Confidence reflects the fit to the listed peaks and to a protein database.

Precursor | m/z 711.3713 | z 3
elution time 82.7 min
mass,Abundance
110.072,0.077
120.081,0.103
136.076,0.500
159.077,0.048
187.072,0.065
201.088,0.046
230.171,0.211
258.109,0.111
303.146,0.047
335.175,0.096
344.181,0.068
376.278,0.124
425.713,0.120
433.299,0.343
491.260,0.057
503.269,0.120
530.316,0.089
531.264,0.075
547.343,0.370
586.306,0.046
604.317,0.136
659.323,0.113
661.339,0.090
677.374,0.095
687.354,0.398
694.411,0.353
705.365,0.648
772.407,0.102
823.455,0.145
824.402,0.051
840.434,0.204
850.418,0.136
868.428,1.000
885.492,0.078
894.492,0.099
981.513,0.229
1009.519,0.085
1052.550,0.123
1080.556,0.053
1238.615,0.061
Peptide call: [+229.1629]-SGETTYIAADAEFNGK[+229.1629], 0.99
PTMs: a TMT 6/10/11-plex tag on the N-terminus and a TMT 6/10/11-plex tag on K16
Monoisotopic mass: 2131.0839 Da
Precursor error: +3.8 ppm
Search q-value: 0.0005
Source protein: Polymer-forming cytoskeletal protein (Dhaf_4436, B8FVN9)
Termini: one end was not made by the enzyme
Residues the ladder does not order: S1-E3
Peak assignments: {"376.28": "y1", "433.30": "y2", "547.34": "y3", "694.41": "y4", "823.46": "y5", "894.49": "y6", "1009.52": "y7", "1080.56": "y8", "503.27": "b3", "604.32": "b4", "705.37": "b5", "868.43": "b6", "981.51": "b7", "1052.55": "b8", "1238.62": "b10", "530.32": "y3-NH3", "586.31": "b4-H2O", "687.35": "b5-H2O", "850.42": "b6-H2O", "677.37": "a5", "840.43": "a6", "159.08": "int GE-CO", "187.07": "int GE", "201.09": "int AE", "258.11": "int AAD", "120.08": "immonium F", "136.08": "immonium Y", "230.17": "intact tag"}

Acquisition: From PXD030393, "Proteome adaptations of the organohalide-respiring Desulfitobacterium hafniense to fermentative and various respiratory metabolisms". Organism of origin: Desulfitobacterium hafniense DCB-2. Enzyme: trypsin. The measurements used Orbitrap Fusion Lumos as the mass spectrometer and HCD for fragmentation.